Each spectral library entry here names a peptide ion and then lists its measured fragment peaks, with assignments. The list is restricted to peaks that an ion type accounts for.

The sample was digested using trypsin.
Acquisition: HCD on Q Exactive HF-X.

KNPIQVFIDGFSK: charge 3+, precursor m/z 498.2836
BEGIN PEAKS
<mz>120.0825</mz><i>999</i> imm(F)
<mz>553.2680</mz><i>523</i> y5
<mz>666.3535</mz><i>507</i> y6
<mz>813.4234</mz><i>361</i> y7
<mz>581.3486</mz><i>352</i> b5
<mz>680.4187</mz><i>323</i> b6
<mz>453.2906</mz><i>278</i> b4
<mz>101.0727</mz><i>225</i> imm(Q)
<mz>234.1475</mz><i>209</i> y2
<mz>912.4937</mz><i>171</i> y8
<mz>291.1776</mz><i>170</i> b5++
<mz>233.1680</mz><i>169</i> int(FI-CO)
<mz>129.1040</mz><i>134</i> y1-H2O
<mz>564.3222</mz><i>118</i> b5-NH3
<mz>339.2061</mz><i>116</i> int(PIQ)
<mz>663.3909</mz><i>98</i> b6-NH3
<mz>436.2613</mz><i>92</i> b4-NH3
<mz>827.4833</mz><i>84</i> b7
<mz>216.1365</mz><i>64</i> y2-H2O
<mz>325.1900</mz><i>59</i> int(NPI)
<mz>243.1483</mz><i>56</i> b2
<mz>340.2007</mz><i>55</i> b3
<mz>147.1144</mz><i>54</i> y1
<mz>381.2172</mz><i>50</i> y3
<mz>320.1281</mz><i>50</i> int(DGF)
<mz>261.1624</mz><i>40</i> int(FI)
END PEAKS
Match confidence: confident, 99%

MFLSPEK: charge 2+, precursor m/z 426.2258
BEGIN PEAKS
<mz>251.1247</mz><i>999</i> a2
<mz>373.2130</mz><i>839</i> y3
<mz>173.1308</mz><i>757</i> int(LS-CO)
<mz>104.0546</mz><i>615</i> imm(M)
<mz>573.3325</mz><i>507</i> y5
<mz>720.4019</mz><i>492</i> y6
<mz>460.2467</mz><i>395</i> y4
<mz>120.0826</mz><i>354</i> imm(F)
<mz>147.1148</mz><i>287</i> y1
<mz>279.1206</mz><i>212</i> b2
<mz>129.1040</mz><i>210</i> y1-H2O
<mz>201.1261</mz><i>202</i> int(LS)
<mz>227.1058</mz><i>143</i> int(PE)
<mz>130.0881</mz><i>117</i> y1-NH3
END PEAKS
Match confidence: confident, 99%

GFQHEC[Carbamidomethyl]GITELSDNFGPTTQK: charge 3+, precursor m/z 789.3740
BEGIN PEAKS
<mz>631.3496</mz><i>999</i> y6
<mz>1094.5260</mz><i>702</i> y10
<mz>929.4053</mz><i>522</i> b8
<mz>574.3277</mz><i>416</i> y5
<mz>1159.4995</mz><i>392</i> b10
<mz>778.4219</mz><i>351</i> y7
<mz>231.1009</mz><i>337</i> int(TE)
<mz>1007.4919</mz><i>332</i> y9
<mz>892.4664</mz><i>249</i> y8
<mz>120.0827</mz><i>244</i> imm(F)
<mz>376.2244</mz><i>240</i> y3
<mz>816.3201</mz><i>232</i> b7
<mz>515.7310</mz><i>212</i> b9++
<mz>147.1148</mz><i>195</i> y1
<mz>580.2532</mz><i>185</i> b10++
<mz>571.2488</mz><i>169</i> b10-H2O++
<mz>275.1754</mz><i>159</i> y2
<mz>1207.6089</mz><i>158</i> y11
<mz>129.1042</mz><i>153</i> y1-H2O
<mz>1012.4465</mz><i>150</i> b9-H2O
<mz>1030.4558</mz><i>140</i> b9
<mz>506.7258</mz><i>138</i> b9-H2O++
<mz>901.4093</mz><i>137</i> a8
<mz>258.1477</mz><i>133</i> y2-NH3
<mz>599.2661</mz><i>132</i> b5
<mz>197.1316</mz><i>129</i> int(IT-H2O)
<mz>1141.4885</mz><i>126</i> b10-H2O
<mz>102.0568</mz><i>123</i> imm(E)
<mz>1272.5775</mz><i>120</i> b11
<mz>215.1416</mz><i>112</i> int(IT)
END PEAKS
Match confidence: confident, 99%